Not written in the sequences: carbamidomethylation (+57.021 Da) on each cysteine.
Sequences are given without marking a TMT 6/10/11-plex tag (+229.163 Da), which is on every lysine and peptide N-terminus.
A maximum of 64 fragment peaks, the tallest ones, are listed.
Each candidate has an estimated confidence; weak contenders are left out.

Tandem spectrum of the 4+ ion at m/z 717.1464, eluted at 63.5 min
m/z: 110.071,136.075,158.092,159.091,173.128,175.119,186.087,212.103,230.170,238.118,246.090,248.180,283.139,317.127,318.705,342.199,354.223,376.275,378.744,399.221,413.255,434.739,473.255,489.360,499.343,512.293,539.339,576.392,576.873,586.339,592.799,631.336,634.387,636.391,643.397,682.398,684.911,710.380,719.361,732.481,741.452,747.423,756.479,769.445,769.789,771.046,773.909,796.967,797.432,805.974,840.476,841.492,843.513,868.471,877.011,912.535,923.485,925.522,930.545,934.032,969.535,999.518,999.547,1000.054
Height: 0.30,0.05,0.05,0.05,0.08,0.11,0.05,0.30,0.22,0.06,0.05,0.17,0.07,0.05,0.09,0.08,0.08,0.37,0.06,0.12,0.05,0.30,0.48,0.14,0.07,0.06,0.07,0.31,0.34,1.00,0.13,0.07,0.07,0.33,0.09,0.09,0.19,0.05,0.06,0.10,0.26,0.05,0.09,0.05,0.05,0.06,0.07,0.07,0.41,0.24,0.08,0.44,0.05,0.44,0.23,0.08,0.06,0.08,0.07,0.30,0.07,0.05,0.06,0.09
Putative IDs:
#1 QDLPNAMNAAEITDKLGLHSLR (0.99)
Modifications: only the fixed ones
Monoisotopic mass: 2864.5584 Da
Backbone bonds with an ion: 15 of 21
Residues whose order the peaks leave open: Q1-D2, P4-N5, K15-L16, G17-L18, H19-L21
Explained peaks:
ion	m/z
immonium H	110.071
y1-NH3	158.092
y1	175.119
int. NA	186.087
int. PN	212.103
cleaved tag	230.170
int. MN	246.090
int. PNA	283.139
int. NAM	317.127
b2	473.255
y4	512.293
y8++	576.873
b3	586.339
y9++	634.387
y6	682.398
y10++	684.911
y11++	741.452
y12-H2O++	796.967
b5	797.432
y12++	805.974
a6	840.476
y13++	841.492
b6	868.471
y14++	877.011
y15-NH3++	925.522
y15++	934.032
b7	999.518
y16++	999.547
y16++ 13C	1000.054
Probable co-eluting peptide: TVVNISSLCALQPYK, 3+, precursor 717.75. Ions: y1 376.275, y2 539.339, y3 636.391, b4 643.397, b5 756.479, b6 843.513, b7 930.545

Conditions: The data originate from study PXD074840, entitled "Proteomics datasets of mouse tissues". Sample source (organism): Mus musculus. The digestion used trypsin. Fragment spectra were generated by HCD and measured on Orbitrap Exploris 240.